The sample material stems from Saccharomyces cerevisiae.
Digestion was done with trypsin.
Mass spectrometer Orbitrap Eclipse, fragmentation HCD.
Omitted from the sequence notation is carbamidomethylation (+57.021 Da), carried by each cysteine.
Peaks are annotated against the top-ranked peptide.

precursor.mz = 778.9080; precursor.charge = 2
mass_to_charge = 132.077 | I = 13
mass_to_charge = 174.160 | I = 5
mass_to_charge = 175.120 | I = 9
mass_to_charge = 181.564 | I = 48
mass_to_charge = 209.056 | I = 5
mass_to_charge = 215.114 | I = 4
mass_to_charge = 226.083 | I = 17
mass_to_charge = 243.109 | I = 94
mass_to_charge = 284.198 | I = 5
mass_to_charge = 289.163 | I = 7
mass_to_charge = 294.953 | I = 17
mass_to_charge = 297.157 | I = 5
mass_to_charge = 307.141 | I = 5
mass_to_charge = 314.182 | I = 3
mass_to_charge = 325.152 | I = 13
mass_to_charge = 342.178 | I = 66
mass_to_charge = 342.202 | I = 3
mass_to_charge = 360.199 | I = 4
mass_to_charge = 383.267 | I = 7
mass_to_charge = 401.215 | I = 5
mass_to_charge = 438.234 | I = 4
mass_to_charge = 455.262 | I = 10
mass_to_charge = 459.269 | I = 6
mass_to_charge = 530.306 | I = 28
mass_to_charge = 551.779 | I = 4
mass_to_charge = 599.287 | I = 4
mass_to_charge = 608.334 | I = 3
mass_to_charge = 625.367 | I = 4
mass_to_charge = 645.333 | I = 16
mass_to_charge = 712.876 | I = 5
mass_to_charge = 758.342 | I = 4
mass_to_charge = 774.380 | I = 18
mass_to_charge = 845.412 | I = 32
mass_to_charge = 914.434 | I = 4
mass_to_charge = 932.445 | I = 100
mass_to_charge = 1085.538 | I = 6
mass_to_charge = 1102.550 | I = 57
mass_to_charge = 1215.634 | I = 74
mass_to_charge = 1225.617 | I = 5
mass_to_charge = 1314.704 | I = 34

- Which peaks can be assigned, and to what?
  y1 = 175.120 | y2 = 289.163 | y3 = 459.269 | y4 = 530.306 | y5 = 645.333 | y6 = 774.380 | y7 = 845.412 | y8 = 932.445 | y9 = 1102.550 | y9^2 = 551.779 | y10 = 1215.634 | y11 = 1314.704 | b2 = 243.109 | b3 = 342.178 | b4 = 455.262 | b5 = 625.367 | y8-H2O = 914.434 | y12-H2O^2 = 712.876 | b2-NH3 = 226.083 | b3-NH3 = 325.152 | b4-NH3 = 438.234 | a2 = 215.114 | a3 = 314.182 | int. LK(ac) = 284.198 | int. VLK(ac) = 383.267

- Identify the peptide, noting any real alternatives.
  NQVLK(ac)SAEDAK(ac)NR
Estimated probability: 90%